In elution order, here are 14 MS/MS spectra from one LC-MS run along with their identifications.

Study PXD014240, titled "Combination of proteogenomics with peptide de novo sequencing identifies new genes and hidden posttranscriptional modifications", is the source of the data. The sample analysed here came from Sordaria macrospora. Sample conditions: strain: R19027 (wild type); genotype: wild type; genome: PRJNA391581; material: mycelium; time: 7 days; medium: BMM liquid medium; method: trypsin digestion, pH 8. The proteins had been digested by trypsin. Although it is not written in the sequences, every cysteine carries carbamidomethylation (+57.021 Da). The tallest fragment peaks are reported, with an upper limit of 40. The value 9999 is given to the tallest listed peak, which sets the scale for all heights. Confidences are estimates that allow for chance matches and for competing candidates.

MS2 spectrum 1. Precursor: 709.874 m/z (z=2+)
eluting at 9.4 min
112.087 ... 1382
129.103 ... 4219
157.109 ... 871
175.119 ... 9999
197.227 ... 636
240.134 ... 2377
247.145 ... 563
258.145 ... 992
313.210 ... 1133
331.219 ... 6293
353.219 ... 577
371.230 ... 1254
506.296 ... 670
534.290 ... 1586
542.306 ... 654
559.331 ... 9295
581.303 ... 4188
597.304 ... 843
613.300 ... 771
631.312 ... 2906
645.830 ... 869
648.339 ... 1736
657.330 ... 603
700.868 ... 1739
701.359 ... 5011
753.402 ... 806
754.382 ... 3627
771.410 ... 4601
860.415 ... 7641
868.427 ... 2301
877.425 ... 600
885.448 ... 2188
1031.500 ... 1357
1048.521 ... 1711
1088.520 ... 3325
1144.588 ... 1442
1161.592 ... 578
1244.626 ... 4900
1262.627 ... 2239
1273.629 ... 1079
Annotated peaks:
| m/z | ion |
|---|---|
| 175.119 | y1 |
| 559.331 | y4 |
| 860.415 | b7 |
| 331.219 | y2 |
| 701.359 | p-NH3^2 |
| 1244.626 | b10 |
| 771.410 | y6 |
| 581.303 | y9^2 |
| 754.382 | y6-NH3 |
| 1088.520 | b9 |
| 631.312 | b5-NH3 |
| 240.134 | b2-H2O |
| 868.427 | y7-NH3 |
| 885.448 | y7 |
| 700.868 | p-H2O^2 |
| 648.339 | b5 |
| 1048.521 | y8 |
| 534.290 | b4 |
| 1144.588 | y9-NH3 |
| 112.087 | imm(R-NH3) |
| 1031.500 | y8-NH3 |
| 371.230 | b3 |
| 313.210 | y2-H2O |
| 1273.629 | y10-NH3 |
| 258.145 | b2 |
| 157.109 | y1-H2O |
| 645.830 | y10^2 |
| 753.402 | y6-H2O |
| 506.296 | a4 |
| 542.306 | y4-NH3 |
| 657.330 | y5-NH3 |
| 1161.592 | y9 |
| 353.219 | b3-H2O |
Likeliest peptide: KELYNPDVERR, 0.99
Molecular formula: C61H99N19O20; Calculated monoisotopic mass: 1417.7314 Da; Intensity explained: 90%; Backbone bonds with an ion: 8 of 10; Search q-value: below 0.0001; Protein match: Isoleucine--tRNA ligase, cytoplasmic (SMACR_07812, A0A8S8ZH26)

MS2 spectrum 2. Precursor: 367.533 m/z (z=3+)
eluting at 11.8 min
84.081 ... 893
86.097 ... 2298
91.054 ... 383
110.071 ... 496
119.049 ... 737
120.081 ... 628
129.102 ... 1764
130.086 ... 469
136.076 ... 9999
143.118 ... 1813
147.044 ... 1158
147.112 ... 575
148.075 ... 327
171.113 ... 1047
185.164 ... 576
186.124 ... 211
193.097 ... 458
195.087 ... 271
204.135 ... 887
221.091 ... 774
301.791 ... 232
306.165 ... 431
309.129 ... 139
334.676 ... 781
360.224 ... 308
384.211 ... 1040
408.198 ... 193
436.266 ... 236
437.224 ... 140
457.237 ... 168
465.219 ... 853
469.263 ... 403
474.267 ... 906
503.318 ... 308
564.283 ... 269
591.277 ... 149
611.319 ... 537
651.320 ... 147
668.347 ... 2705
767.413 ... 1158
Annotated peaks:
| m/z | ion |
|---|---|
| 136.076 | imm(Y) |
| 668.347 | y7 |
| 86.097 | imm(L/I) |
| 143.118 | internal GL-CO |
| 129.102 | y1-H2O |
| 767.413 | y8 |
| 171.113 | internal GL |
| 384.211 | y8^2 |
| 474.267 | y5 |
| 84.081 | imm(K-NH3) |
| 204.135 | y2 |
| 334.676 | y7^2 |
| 221.091 | b2 |
| 147.112 | y1 |
| 611.319 | y6 |
| 110.071 | imm(H) |
| 130.086 | y1-NH3 |
| 193.097 | a2 |
| 306.165 | y6^2 |
| 469.263 | y10^2 |
| 360.224 | y4 |
| 195.087 | internal GH |
| 186.124 | y2-H2O |
| 408.198 | internal VGHN |
| 457.237 | y5-NH3 |
| 651.320 | y7-NH3 |
| 309.129 | internal GHN |
Likeliest peptide: YGLVGHNGVGK, 0.99
Molecular formula: C49H77N15O14; Calculated monoisotopic mass: 1099.5774 Da; Intensity explained: 84%; Backbone bonds with an ion: 9 of 10; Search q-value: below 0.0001; Protein match: ABC transporter domain-containing protein (SMACR_00638, A0A8S8ZE05)

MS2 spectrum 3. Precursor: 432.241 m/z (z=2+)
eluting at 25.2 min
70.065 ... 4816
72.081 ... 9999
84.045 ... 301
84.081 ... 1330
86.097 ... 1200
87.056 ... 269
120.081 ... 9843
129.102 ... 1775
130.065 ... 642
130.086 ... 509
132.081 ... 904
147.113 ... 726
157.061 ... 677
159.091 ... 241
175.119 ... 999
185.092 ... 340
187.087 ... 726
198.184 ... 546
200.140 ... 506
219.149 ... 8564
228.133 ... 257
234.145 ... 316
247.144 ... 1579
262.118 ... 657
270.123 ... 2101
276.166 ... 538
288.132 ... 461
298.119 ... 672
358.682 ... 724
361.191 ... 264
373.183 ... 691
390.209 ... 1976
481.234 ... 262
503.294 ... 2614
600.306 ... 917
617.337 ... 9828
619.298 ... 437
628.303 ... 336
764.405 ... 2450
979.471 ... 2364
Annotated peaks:
| m/z | ion |
|---|---|
| 72.081 | imm(V) |
| 120.081 | imm(F) |
| 617.337 | y5 |
| 219.149 | a2 |
| 503.294 | y4 |
| 764.405 | y6 |
| 390.209 | y3 |
| 247.144 | b2 |
| 86.097 | imm(L/I) |
| 175.119 | y1 |
| 600.306 | y5-NH3 |
| 373.183 | y3-NH3 |
| 262.118 | internal FN |
| 276.166 | y2 |
| 200.140 | internal NI-CO |
| 87.056 | imm(N) |
| 361.191 | b3 |
| 228.133 | internal NI |
Likeliest peptide: VFNINTR, 0.99
Molecular formula: C38H62N12O11; Calculated monoisotopic mass: 862.4661 Da; Intensity explained: 71%; Backbone bonds with an ion: 6 of 6; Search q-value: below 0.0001

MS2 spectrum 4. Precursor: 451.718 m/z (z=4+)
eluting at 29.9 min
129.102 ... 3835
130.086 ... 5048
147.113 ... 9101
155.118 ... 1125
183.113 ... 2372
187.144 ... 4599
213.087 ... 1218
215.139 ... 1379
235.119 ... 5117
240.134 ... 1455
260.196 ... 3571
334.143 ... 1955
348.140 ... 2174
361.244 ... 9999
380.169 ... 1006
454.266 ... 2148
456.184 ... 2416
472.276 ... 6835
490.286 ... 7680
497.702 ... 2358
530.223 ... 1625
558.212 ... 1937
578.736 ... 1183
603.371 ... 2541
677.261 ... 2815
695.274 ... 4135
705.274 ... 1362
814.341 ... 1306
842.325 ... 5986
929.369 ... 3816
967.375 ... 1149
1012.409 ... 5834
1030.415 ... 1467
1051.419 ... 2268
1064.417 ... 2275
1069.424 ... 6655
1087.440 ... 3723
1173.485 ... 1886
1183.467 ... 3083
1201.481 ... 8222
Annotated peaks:
| m/z | ion |
|---|---|
| 361.244 | y3 |
| 147.113 | y1 |
| 1201.481 | b10 |
| 490.286 | y4 |
| 472.276 | y4-H2O |
| 1069.424 | b9-H2O |
| 1012.409 | b8-H2O |
| 235.119 | b2 |
| 130.086 | y1-NH3 |
| 187.144 | internal TL-CO |
| 695.274 | b5 |
| 129.102 | y1-H2O |
| 929.369 | b7 |
| 1087.440 | b9 |
| 260.196 | y2 |
| 1183.467 | b10-H2O |
| 677.261 | b5-H2O |
| 603.371 | y5 |
| 456.184 | b7-H2O^2 |
| 348.140 | b5^2 |
| 558.212 | b4 |
| 1173.485 | a10 |
| 1030.415 | b8 |
| 215.139 | internal TL |
| 380.169 | b3-H2O |
Likeliest peptide: HPYCHFSTGNLETLK, 0.99
Molecular formula: C80H118N22O24S; Calculated monoisotopic mass: 1802.8410 Da; Intensity explained: 79%; Backbone bonds with an ion: 11 of 14; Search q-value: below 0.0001; Protein match: Uncharacterized protein (SMACR_12071, A0A8S8ZY69)

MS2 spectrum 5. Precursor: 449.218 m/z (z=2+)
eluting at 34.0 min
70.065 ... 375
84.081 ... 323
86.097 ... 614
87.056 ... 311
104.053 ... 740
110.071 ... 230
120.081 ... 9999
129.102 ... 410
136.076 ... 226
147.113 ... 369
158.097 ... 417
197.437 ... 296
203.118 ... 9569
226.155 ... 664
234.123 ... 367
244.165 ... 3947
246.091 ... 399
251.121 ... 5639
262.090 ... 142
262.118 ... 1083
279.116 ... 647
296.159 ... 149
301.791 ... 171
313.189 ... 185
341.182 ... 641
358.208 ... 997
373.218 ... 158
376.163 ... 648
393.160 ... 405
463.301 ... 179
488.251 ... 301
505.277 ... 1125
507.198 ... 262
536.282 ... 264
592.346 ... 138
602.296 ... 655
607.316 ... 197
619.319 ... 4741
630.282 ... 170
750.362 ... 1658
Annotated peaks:
| m/z | ion |
|---|---|
| 120.081 | imm(F) |
| 251.121 | a2 |
| 619.319 | y5 |
| 244.165 | y2 |
| 750.362 | y6 |
| 505.277 | y4 |
| 262.118 | internal NF |
| 358.208 | y3 |
| 104.053 | imm(M) |
| 226.155 | y2-H2O |
| 602.296 | y5-NH3 |
| 376.163 | internal NFN |
| 279.116 | b2 |
| 341.182 | y3-NH3 |
| 129.102 | y1-H2O |
| 393.160 | b3 |
| 246.091 | internal MN |
| 70.065 | imm(P) |
| 147.113 | y1 |
| 234.123 | internal NF-CO |
| 84.081 | imm(K-NH3) |
| 87.056 | imm(N) |
| 488.251 | y4-NH3 |
| 507.198 | internal MNFN |
Likeliest peptide: FMNFNPK, 0.99
Molecular formula: C42H60N10O10S; Calculated monoisotopic mass: 896.4215 Da; Intensity explained: 74%; Backbone bonds with an ion: 6 of 6; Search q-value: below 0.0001; Protein match: Transketolase (SMACR_04018, A0A8S8ZPE7)

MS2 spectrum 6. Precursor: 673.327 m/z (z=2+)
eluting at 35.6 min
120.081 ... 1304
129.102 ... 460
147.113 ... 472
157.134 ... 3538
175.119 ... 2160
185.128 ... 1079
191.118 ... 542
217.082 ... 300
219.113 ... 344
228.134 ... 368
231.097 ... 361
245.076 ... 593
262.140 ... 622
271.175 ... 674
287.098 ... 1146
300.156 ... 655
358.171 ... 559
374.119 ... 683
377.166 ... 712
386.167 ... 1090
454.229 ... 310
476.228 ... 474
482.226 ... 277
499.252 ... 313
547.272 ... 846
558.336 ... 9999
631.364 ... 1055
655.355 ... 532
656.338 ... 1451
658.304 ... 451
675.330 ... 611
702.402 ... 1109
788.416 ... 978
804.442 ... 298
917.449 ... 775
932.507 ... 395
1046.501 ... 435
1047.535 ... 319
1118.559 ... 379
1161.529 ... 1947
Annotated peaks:
| m/z | ion |
|---|---|
| 157.134 | a2 |
| 1161.529 | y10 |
| 185.128 | b2 |
| 788.416 | y7 |
| 547.272 | y5 |
| 917.449 | y8 |
| 377.166 | y3 |
| 374.119 | internal DEE |
| 300.156 | b3 |
| 262.140 | y2 |
| 675.330 | y6 |
| 147.113 | y1 |
| 129.102 | y1-H2O |
| 658.304 | y6-NH3 |
| 1046.501 | y9 |
Likeliest peptide: AIDEEIQAVDDK, 0.99
Molecular formula: C56H92N14O24; Calculated monoisotopic mass: 1344.6409 Da; Intensity explained: 35%; Backbone bonds with an ion: 9 of 11; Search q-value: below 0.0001; Protein match: Uncharacterized protein (SMACR_03978, A0A8S9A0S3)

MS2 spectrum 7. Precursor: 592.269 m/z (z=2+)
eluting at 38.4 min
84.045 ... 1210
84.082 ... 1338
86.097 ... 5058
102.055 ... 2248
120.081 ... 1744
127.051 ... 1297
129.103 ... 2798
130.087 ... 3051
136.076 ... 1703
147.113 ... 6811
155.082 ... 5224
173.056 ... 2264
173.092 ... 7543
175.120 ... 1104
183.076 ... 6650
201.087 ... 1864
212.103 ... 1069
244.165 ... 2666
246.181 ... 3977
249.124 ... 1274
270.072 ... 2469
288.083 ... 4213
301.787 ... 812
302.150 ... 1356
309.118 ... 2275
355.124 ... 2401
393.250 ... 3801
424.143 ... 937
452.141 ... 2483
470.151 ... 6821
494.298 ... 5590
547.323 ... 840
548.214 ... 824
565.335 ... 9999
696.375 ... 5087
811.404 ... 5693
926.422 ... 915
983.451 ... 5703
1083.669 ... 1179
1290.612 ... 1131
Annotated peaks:
| m/z | ion |
|---|---|
| 565.335 | y5 |
| 173.092 | a2 |
| 470.151 | b5-H2O |
| 147.113 | y1 |
| 183.076 | b2-H2O |
| 983.451 | y9 |
| 811.404 | y7 |
| 494.298 | y4 |
| 696.375 | y6 |
| 288.083 | internal GDD |
| 246.181 | y2 |
| 393.250 | y3 |
| 130.087 | y1-NH3 |
| 129.103 | y1-H2O |
| 355.124 | b4-H2O |
| 173.056 | internal GD |
| 102.055 | a1 |
| 201.087 | b2 |
| 120.081 | imm(F) |
| 84.082 | imm(K-NH3) |
| 249.124 | internal TF |
| 84.045 | imm(E-H2O) |
| 926.422 | y8 |
| 547.323 | y5-H2O |
Likeliest peptide: EAGDDMATFVK, 0.99
Molecular formula: C50H78N12O19S; Calculated monoisotopic mass: 1182.5227 Da; Intensity explained: 75%; Backbone bonds with an ion: 9 of 10; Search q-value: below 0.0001; Protein match: Uncharacterized protein (SMACR_04869, A0A8S9A0G9)

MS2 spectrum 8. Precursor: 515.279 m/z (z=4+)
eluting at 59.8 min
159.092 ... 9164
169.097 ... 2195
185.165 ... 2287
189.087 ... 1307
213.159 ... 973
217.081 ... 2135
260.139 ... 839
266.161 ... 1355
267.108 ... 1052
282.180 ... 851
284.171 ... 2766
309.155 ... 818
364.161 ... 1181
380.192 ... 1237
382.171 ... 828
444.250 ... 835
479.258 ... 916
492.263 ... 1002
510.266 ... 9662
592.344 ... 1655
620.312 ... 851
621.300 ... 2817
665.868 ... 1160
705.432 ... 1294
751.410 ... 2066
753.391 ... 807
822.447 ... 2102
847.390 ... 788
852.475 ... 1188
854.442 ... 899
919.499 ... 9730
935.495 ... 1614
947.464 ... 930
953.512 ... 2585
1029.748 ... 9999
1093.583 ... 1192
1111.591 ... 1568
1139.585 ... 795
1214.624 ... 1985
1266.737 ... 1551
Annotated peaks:
| m/z | ion |
|---|---|
| 919.499 | y8 |
| 510.266 | y4 |
| 159.092 | imm(W) |
| 621.300 | y5-NH3 |
| 284.171 | y2 |
| 953.512 | b8 |
| 185.165 | a2 |
| 169.097 | internal PA |
| 822.447 | y7 |
| 751.410 | y6 |
| 592.344 | b5 |
| 935.495 | b8-H2O |
| 1111.591 | a9 |
| 266.161 | y2-H2O |
| 705.432 | b6 |
| 380.192 | internal LEH |
| 364.161 | internal PEH |
| 267.108 | internal EH |
| 213.159 | b2 |
| 479.258 | b4 |
| 282.180 | internal PAL |
| 620.312 | y5-H2O |
| 1139.585 | b9 |
Likeliest peptide: VLEHILM(ox)TWPALQPEHK, 0.99
Molecular formula: C95H148N24O25S; Calculated monoisotopic mass: 2057.0768 Da; Intensity explained: 68%; Backbone bonds with an ion: 10 of 16; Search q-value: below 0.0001; Protein match: Importin N-terminal domain-containing protein (SMACR_03497, A0A8S8ZF36)

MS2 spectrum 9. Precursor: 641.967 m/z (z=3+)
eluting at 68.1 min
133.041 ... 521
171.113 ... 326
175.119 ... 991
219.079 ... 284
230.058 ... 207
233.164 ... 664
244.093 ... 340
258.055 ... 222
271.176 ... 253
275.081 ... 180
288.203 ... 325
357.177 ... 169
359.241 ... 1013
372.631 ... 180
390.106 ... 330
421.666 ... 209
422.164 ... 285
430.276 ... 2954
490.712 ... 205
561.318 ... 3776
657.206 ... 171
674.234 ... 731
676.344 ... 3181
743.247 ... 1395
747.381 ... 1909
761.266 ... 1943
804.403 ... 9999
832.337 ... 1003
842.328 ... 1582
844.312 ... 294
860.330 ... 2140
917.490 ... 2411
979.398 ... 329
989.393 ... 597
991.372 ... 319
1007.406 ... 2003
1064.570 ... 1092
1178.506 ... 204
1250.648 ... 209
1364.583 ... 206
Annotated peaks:
| m/z | ion |
|---|---|
| 804.403 | y8 |
| 561.318 | y5 |
| 676.344 | y6 |
| 430.276 | y4 |
| 917.490 | y9 |
| 860.330 | b7 |
| 1007.406 | b8 |
| 761.266 | b6 |
| 747.381 | y7 |
| 842.328 | b7-H2O |
| 743.247 | b6-H2O |
| 359.241 | y3 |
| 832.337 | a7 |
| 175.119 | y1 |
| 674.234 | b5 |
| 989.393 | b8-H2O |
| 133.041 | a1 |
| 244.093 | internal GAD |
| 390.106 | b3 |
| 171.113 | internal LG |
| 288.203 | y2 |
| 422.164 | b7-NH3^2 |
| 271.176 | y2-NH3 |
| 258.055 | b2-NH3 |
| 421.666 | b7-H2O^2 |
| 1250.648 | y12 |
| 275.081 | b2 |
| 657.206 | b5-NH3 |
| 357.177 | internal LGAD |
Likeliest peptide: CNDFHSVFLGADMAALR, 0.99
Molecular formula: C83H126N24O25S2; Calculated monoisotopic mass: 1922.8767 Da; Intensity explained: 91%; Backbone bonds with an ion: 14 of 16; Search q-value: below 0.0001; Protein match: Probable endonuclease LCL3 (SMACR_05033, A0A8S9A2R0)

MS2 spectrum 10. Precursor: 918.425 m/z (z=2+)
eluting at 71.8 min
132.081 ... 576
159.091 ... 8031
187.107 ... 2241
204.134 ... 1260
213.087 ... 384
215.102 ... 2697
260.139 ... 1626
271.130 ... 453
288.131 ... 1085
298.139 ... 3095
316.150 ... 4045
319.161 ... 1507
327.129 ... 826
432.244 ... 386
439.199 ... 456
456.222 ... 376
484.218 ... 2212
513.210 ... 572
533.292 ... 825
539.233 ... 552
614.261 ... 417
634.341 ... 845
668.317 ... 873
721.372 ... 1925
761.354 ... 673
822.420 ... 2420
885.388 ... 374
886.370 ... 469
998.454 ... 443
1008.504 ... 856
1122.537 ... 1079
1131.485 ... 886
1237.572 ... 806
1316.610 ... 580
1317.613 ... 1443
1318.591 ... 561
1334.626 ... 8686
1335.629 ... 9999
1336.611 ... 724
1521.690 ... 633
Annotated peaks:
| m/z | ion |
|---|---|
| 1335.629 | y12+i |
| 1334.626 | y12 |
| 159.091 | imm(W) |
| 316.150 | b3 |
| 298.139 | b3-H2O |
| 215.102 | b2 |
| 822.420 | y8 |
| 187.107 | a2 |
| 484.218 | b4-H2O |
| 721.372 | y7 |
| 319.161 | y3 |
| 204.134 | y2 |
| 1122.537 | y10 |
| 1008.504 | y9 |
| 634.341 | y6 |
| 327.129 | internal PDN |
| 533.292 | y5 |
| 1237.572 | y11 |
| 1316.610 | y12-H2O |
| 513.210 | internal WPDN |
| 614.261 | internal PDNWT |
| 432.244 | y4 |
| 213.087 | internal PD |
Likeliest peptide: DVTWPDNWTSTTIDGK, 0.99
Molecular formula: C81H118N20O29; Calculated monoisotopic mass: 1834.8374 Da; Intensity explained: 82%; Backbone bonds with an ion: 13 of 15; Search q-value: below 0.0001; Protein match: Methionine aminopeptidase (SMACR_05865, A0A8S8ZI59)

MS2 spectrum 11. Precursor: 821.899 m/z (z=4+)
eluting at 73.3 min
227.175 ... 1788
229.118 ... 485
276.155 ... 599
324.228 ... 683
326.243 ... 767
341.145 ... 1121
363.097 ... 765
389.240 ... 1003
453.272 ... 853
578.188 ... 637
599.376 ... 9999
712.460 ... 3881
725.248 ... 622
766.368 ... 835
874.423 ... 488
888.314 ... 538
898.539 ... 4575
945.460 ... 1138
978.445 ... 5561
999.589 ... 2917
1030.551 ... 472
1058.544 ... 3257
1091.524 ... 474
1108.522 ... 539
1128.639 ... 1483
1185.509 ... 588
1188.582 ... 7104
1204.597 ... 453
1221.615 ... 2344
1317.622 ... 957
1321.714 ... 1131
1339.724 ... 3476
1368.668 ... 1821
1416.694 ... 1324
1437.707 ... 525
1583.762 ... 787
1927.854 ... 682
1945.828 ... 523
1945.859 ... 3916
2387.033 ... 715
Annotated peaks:
| m/z | ion |
|---|---|
| 599.376 | y5 |
| 898.539 | y7 |
| 1945.859 | b17 |
| 712.460 | y6 |
| 1339.724 | y11 |
| 1058.544 | b10 |
| 999.589 | y8 |
| 1221.615 | b11 |
| 1368.668 | b12 |
| 227.175 | internal LL |
| 1128.639 | y9 |
| 945.460 | b9 |
| 1321.714 | y11-H2O |
| 341.145 | internal PNE |
| 389.240 | y3 |
| 453.272 | internal PLLE |
| 1583.762 | b14 |
| 363.097 | internal CSD |
| 2387.033 | b21 |
| 324.228 | internal LPL |
| 1927.854 | b17-H2O |
| 276.155 | y2 |
| 1185.509 | b21-NH3^2 |
| 1437.707 | b13-H2O |
| 874.423 | b8 |
| 1030.551 | a10 |
| 1204.597 | b11-NH3 |
Likeliest peptide: KDKQTGSEALYFSQCSDPNETWLPLLEK, 0.99
Molecular formula: C145H222N36O49S; Calculated monoisotopic mass: 3283.5707 Da; Intensity explained: 72%; Backbone bonds with an ion: 14 of 27; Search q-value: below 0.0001; Protein match: Calpain catalytic domain-containing protein (SMACR_04079, A0A8S8ZMG9)

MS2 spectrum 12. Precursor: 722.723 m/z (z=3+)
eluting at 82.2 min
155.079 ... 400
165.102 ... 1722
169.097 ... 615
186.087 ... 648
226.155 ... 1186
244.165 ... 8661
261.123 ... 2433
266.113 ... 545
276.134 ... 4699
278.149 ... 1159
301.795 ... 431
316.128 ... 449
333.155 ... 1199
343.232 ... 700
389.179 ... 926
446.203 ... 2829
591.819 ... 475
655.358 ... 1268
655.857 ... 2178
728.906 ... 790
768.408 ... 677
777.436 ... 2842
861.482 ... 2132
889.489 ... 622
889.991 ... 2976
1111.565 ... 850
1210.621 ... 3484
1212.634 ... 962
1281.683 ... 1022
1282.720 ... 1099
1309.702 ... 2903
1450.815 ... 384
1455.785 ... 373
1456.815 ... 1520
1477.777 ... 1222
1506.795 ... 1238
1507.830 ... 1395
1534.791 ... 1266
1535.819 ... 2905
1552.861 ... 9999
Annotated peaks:
| m/z | ion |
|---|---|
| 1552.861 | y15 |
| 244.165 | y2 |
| 276.134 | internal FQ |
| 446.203 | b4 |
| 261.123 | b2 |
| 333.155 | internal FQG |
| 226.155 | y2-H2O |
| 389.179 | b3 |
| 343.232 | y3 |
| 186.087 | internal QG |
| 889.489 | y18^2 |
| 169.097 | internal PA |
Likeliest peptide: (ac)-AFQGPAPPGGFRPPTFGVVPK, 0.90
Molecular formula: C104H152N26O25; Calculated monoisotopic mass: 2165.1422 Da; Intensity explained: 47%; Backbone bonds with an ion: 6 of 20; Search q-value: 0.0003; Protein match: Uncharacterized protein (SMACR_04974, A0A8S8ZC10)

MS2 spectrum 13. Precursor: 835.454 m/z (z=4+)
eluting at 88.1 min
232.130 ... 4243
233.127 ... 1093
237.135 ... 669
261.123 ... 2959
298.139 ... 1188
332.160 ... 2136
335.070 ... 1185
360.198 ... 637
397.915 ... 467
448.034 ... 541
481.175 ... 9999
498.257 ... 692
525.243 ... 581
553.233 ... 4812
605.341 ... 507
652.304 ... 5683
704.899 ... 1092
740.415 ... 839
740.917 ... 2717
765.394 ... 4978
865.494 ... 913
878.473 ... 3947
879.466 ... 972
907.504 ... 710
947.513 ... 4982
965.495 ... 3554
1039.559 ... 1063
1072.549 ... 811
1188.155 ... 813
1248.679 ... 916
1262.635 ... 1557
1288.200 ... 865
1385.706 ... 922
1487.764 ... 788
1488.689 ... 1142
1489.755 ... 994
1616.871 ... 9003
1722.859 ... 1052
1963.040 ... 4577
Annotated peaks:
| m/z | ion |
|---|---|
| 1616.871 | y15 |
| 652.304 | b6 |
| 947.513 | b9-H2O |
| 765.394 | b7 |
| 553.233 | b5 |
| 878.473 | b8 |
| 965.495 | b9 |
| 1262.635 | b12 |
| 298.139 | internal PAE |
| 704.899 | y13^2 |
| 865.494 | y16^2 |
| 740.415 | y14^2 |
| 907.504 | y8 |
| 237.135 | internal HV |
| 525.243 | a5 |
Likeliest peptide: (ac)-ASSQHVLLSPAELAYLHASLSLTPPIRPDGR, 0.90
Molecular formula: C149H240N42O45; Calculated monoisotopic mass: 3337.7783 Da; Intensity explained: 51%; Backbone bonds with an ion: 11 of 30; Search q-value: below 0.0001; Protein match: Ribosomal RNA-processing protein 42 (SMACR_02489, A0A8S8ZGL0)

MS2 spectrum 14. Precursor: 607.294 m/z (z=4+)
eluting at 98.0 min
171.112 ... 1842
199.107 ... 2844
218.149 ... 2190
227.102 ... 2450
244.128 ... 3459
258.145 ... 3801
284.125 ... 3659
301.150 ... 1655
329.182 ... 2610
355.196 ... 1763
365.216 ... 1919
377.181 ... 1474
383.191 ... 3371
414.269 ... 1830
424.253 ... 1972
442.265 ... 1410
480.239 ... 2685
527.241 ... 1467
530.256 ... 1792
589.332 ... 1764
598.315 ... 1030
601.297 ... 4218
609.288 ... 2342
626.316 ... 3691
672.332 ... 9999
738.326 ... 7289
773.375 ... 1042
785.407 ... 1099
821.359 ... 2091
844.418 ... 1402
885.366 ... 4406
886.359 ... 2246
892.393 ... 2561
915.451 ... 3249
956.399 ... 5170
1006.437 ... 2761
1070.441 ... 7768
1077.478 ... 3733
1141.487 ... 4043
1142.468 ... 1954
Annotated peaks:
| m/z | ion |
|---|---|
| 1070.441 | y9 |
| 738.326 | y6 |
| 956.399 | y8 |
| 885.366 | y7 |
| 601.297 | internal PEGVFA |
| 1141.487 | y10 |
| 258.145 | internal ISG |
| 1077.478 | y10-CH4SO |
| 626.316 | b7 |
| 284.125 | internal PEG |
| 244.128 | b3 |
| 383.191 | internal GVPE |
| 915.451 | b10 |
| 199.107 | internal PE-CO |
| 1006.437 | y9-CH4SO |
| 480.239 | y4 |
| 329.182 | internal AISG |
| 227.102 | internal PE |
| 609.288 | y5 |
| 218.149 | y2 |
| 821.359 | y7-CH4SO |
| 365.216 | y3 |
| 171.112 | internal GL |
| 530.256 | internal PEGVF |
| 527.241 | b6 |
| 844.418 | b9 |
| 773.375 | b8 |
| 598.315 | a7 |
Likeliest peptide: SGVPEGVFAAISGLANAM(ox)EEDFAK, 0.99
Molecular formula: C106H164N26O37S; Calculated monoisotopic mass: 2425.1471 Da; Intensity explained: 75%; Backbone bonds with an ion: 15 of 23; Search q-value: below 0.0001; Protein match: Importin-95 (SMACR_05454, A0A8S8ZI08)